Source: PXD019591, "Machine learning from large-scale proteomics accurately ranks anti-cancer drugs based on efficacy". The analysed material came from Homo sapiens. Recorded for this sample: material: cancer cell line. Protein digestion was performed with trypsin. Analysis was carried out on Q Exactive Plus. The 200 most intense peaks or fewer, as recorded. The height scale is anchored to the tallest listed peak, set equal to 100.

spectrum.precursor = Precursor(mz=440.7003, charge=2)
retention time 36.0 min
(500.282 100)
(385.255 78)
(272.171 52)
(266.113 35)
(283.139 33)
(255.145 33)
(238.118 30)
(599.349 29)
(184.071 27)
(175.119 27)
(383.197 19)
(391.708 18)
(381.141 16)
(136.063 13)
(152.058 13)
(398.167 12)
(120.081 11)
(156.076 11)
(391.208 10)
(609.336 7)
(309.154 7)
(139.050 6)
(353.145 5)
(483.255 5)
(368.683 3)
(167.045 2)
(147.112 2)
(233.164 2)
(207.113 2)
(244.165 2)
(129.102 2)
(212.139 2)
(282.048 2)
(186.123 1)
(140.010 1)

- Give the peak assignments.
  m/z 175.119: y1 +R
m/z 272.171: y2 +P
m/z 385.255: y3 +I
m/z 500.282: y4 +D
m/z 599.349: y5 +V
m/z 282.048: b2 +S(+79.97)N
m/z 255.145: y2-NH3
m/z 483.255: y4-NH3
m/z 184.071: b2-H3PO4
m/z 283.139: b3-H3PO4
m/z 398.167: b4-H3PO4
m/z 140.010: a1
m/z 391.708: parent-H3PO4++

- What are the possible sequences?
  S(+79.97)NVDIPR
Estimated probability: 99%